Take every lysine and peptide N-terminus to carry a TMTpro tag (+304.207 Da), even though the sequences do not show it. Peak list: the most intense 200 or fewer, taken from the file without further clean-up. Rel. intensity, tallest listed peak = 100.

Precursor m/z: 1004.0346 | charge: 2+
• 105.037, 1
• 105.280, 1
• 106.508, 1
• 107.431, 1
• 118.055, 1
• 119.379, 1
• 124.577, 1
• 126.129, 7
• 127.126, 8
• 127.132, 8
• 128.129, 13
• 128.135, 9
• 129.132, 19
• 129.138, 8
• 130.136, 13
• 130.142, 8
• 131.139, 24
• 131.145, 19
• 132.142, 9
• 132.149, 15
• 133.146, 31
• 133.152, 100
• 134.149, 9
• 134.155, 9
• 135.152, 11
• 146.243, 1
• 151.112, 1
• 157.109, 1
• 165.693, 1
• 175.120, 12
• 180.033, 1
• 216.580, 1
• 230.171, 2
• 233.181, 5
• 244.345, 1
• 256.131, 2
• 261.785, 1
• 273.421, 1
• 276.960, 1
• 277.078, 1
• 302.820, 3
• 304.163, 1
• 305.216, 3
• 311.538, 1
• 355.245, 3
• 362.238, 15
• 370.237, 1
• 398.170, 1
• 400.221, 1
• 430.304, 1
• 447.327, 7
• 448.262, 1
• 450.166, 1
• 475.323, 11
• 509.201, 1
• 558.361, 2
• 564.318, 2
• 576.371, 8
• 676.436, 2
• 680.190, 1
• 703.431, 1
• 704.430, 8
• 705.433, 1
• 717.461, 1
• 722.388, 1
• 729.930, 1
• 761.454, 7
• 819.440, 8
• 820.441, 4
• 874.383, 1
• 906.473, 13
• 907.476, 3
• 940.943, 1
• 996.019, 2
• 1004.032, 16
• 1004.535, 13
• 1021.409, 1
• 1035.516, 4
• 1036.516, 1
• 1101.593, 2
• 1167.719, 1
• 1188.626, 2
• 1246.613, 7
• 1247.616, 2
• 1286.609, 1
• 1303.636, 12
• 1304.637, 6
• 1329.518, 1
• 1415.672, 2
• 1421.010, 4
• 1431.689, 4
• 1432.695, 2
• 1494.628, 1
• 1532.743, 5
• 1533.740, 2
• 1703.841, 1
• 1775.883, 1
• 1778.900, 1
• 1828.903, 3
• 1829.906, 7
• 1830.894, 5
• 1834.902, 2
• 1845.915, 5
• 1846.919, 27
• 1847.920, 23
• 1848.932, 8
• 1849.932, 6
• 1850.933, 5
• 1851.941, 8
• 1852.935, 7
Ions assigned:
175.120 → y1 +R
304.163 → y2 +E
564.318 → y4 +FL
722.388 → y6 +SA
819.440 → y7 +P
906.473 → y8 +S
1035.516 → y9 +E
1246.613 → y11 +PN
1303.636 → y12 +G
1431.689 → y13 +Q
1532.743 → y14 +T
362.238 → b1 +G
475.323 → b2 +I
576.371 → b3 +T
704.430 → b4 +Q
761.454 → b5 +G
1101.593 → b8 +PNE
1188.626 → b9 +S
157.109 → y1-H2O
400.221 → y3-NH3
1286.609 → y12-NH3
558.361 → b3-H2O
447.327 → a2
676.436 → a4
1004.032 → prec(2+)
256.131 → int(PSA)
398.170 → int(GPNE)
305.216 → intact tag
126.129 → reporter
127.126 → reporter
127.132 → reporter
128.129 → reporter
128.135 → reporter
129.132 → reporter
129.138 → reporter
130.136 → reporter
130.142 → reporter
131.139 → reporter
131.145 → reporter
132.142 → reporter
132.149 → reporter
133.146 → reporter
133.152 → reporter
134.149 → reporter
134.155 → reporter
135.152 → reporter
705.433 → b4 13C
820.441 → y7 13C
907.476 → y8 13C
1004.535 → prec(2+) 13C
1036.516 → y9 13C
1247.616 → y11 13C
1304.637 → y12 13C
1432.695 → y13 13C
1533.740 → y14 13C
Interpretation: GITQGPNESPSAFLER
Confidence in the match: very high
Runners-up: none
PTMs: only the fixed ones; Molecular formula: C81[13C]7H140N22[15N]2O29; Precursor mass error: +7.6 ppm; Explained intensity: 76%; Backbone bonds with an ion: 12 of 15; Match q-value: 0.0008; Neutral mass: 2006.055 Da; Order taken from the database: P6-N7, S11-A12, F13-L14

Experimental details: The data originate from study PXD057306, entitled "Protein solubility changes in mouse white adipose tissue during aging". The sample was obtained from Mus musculus. The digestion used trypsin. Note that the data were acquired on Q Exactive HF with HCD fragmentation.